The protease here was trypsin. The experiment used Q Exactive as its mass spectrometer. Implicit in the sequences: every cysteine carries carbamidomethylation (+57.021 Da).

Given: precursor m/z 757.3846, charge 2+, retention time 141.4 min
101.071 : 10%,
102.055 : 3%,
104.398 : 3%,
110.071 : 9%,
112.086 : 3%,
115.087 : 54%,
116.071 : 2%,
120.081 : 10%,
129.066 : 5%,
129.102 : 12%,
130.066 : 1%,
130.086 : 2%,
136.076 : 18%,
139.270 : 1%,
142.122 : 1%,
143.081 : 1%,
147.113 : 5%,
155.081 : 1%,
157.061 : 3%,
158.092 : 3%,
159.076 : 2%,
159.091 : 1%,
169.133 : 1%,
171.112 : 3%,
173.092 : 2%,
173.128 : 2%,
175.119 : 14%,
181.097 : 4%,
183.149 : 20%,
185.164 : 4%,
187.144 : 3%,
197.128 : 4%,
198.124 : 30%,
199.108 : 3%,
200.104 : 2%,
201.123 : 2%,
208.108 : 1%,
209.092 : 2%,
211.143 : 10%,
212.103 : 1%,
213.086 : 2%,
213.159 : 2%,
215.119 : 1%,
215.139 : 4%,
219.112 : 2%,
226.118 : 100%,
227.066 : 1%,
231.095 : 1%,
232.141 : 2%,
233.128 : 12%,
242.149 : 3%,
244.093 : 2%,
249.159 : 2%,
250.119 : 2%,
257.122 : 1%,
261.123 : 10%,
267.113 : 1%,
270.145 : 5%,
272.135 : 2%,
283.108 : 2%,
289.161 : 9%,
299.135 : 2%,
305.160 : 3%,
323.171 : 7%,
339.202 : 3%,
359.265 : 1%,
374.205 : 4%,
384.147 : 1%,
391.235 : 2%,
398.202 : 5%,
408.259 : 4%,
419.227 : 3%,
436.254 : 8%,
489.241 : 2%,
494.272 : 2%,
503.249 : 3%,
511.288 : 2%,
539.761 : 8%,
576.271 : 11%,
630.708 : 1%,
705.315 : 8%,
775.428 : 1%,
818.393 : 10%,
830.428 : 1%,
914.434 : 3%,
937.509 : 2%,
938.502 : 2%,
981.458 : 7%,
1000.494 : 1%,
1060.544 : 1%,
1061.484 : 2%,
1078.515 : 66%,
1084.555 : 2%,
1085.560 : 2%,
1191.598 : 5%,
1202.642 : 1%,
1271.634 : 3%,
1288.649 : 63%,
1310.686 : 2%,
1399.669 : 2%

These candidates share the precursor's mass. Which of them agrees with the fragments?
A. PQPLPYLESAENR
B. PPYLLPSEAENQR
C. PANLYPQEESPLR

A, PQPLPYLESAENR. Matches among the b and y ions: 15 for A, 1 for B and 1 for C.

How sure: confident, 99%
Explained peaks: 101.07: Imm-Q, 102.06: Imm-E, 112.09: Imm-R-NH3, 136.08: Imm-Y, 158.09: y1-NH3, 159.08: internal SA, 175.12: y1, 183.15: internal PL-CO, 198.12: a2, 208.11: b2-H2O, 209.09: b2-NH3, 211.14: internal PL, 226.12: b2, 233.13: internal PY-CO, 244.09: internal EN, 261.12: internal PY, 272.14: y2-NH3, 289.16: y2, 305.16: b3-H2O, 323.17: b3, 339.20: internal QPL, 374.21: internal LPY, 408.26: a4, 419.23: b4-NH3, 436.25: b4, 489.24: y4, 503.25: internal PYLE, 539.76: y9(2+), 576.27: y5, 705.32: y6, 818.39: y7, 938.50: b8, 981.46: y8, 1061.48: y9-NH3, 1078.52: y9, 1191.60: y10, 1271.63: y11-NH3, 1288.65: y11, 1399.67: y12-NH3